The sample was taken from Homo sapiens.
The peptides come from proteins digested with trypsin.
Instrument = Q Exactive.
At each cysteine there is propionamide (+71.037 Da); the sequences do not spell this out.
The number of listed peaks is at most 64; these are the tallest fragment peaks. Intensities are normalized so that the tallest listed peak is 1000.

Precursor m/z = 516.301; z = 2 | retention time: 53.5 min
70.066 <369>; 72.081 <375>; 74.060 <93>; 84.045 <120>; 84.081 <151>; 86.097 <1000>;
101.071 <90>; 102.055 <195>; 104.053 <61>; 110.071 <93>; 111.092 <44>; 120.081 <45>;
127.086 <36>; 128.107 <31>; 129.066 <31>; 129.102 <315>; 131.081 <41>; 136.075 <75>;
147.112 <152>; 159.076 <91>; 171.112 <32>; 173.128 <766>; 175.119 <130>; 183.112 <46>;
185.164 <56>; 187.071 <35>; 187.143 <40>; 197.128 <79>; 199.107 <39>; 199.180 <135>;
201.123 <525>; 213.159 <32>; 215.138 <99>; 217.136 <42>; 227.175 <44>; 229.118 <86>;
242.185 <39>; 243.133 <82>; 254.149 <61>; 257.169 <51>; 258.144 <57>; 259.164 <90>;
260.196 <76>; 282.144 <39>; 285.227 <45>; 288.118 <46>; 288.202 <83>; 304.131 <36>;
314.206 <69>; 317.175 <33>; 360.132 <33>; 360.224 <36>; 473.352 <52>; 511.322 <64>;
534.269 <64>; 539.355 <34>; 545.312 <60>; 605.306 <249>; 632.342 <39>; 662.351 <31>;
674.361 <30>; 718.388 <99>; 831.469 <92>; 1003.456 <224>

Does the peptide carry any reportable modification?
Modifications to report: none.

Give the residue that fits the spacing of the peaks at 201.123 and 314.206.
The interval measures 113.083 and matches leucine or isoleucine (L/I), residue mass 113.084.

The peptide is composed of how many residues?
It has 9 residues.

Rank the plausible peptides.
TVLIACNVK
Estimated probability: 0.99

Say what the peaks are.
147.112 is y1 | 360.224 is y3 | 534.269 is y4 | 605.306 is y5 | 718.388 is y6 | 831.469 is y7 | 201.123 is b2 | 314.206 is b3 | 129.102 is y1-H2O | 183.112 is b2-H2O | 74.060 is a1 | 173.128 is a2 | 185.164 is VL-CO internal | 199.180 is LI-CO internal | 213.159 is VL internal | 227.175 is LI internal | 360.132 is ACN internal | 72.081 is immonium V | 84.081 is immonium K-NH3 | 86.097 is immonium L/I

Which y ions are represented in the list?
y1, y3, y4, y5, y6 and y7.

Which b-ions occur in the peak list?
b2 and b3.

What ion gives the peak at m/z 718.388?
m/z 718.388 is assigned as y6, that is, the last 6 residues (IACNVK), charge 1+.